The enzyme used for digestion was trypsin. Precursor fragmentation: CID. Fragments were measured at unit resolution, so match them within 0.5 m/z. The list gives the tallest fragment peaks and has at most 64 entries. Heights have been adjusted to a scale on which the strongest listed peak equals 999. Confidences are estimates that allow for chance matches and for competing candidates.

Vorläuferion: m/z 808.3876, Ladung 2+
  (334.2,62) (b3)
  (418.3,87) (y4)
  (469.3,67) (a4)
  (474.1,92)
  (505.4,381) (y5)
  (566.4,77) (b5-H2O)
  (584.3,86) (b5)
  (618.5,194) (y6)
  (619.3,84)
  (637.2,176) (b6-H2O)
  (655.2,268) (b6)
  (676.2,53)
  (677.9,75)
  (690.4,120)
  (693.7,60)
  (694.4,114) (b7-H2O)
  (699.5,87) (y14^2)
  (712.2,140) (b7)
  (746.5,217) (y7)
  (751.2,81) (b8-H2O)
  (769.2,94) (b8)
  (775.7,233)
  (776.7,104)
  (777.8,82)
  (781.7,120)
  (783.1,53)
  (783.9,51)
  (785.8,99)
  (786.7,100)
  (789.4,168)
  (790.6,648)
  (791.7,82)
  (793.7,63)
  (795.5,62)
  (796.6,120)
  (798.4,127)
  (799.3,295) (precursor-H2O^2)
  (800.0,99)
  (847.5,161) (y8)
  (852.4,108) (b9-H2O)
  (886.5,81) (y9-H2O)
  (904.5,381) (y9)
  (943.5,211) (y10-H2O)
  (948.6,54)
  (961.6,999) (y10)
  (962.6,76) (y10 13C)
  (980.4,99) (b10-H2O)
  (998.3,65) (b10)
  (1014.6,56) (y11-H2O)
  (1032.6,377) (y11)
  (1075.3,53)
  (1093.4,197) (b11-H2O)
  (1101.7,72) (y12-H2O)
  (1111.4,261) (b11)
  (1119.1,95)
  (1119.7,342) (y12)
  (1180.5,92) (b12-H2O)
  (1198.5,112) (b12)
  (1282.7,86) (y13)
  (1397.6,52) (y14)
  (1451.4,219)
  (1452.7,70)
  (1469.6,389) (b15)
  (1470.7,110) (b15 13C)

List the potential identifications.
SMDYSAGGTQISTGIK
Estimated probability: 99%